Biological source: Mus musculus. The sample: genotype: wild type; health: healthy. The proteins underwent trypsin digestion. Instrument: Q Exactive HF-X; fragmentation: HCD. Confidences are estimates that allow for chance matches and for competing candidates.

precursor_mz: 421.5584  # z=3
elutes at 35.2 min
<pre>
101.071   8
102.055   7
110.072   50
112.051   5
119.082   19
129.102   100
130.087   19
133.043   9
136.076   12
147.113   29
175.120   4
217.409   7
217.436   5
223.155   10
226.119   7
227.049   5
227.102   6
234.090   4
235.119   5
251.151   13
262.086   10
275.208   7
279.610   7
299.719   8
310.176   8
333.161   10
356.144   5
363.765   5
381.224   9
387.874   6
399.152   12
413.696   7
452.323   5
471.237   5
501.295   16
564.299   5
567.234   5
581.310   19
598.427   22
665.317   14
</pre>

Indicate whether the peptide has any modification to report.
Yes. Reportable: carbamidomethylation on C2 and carbamidomethylation on C3.

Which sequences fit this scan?
TC[+57.0215]C[+57.0215]DKPLLKK, probability 99%

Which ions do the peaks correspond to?
147.113: y1
275.208: y2
598.427: y5
299.719: y5^2
363.765: y6^2
501.295: y8^2
581.310: y9^2
387.874: y9^3
262.086: b2
129.102: y1-H2O
130.087: y1-NH3
234.090: a2
452.323: int(KPLL)
133.043: immonium C(cam)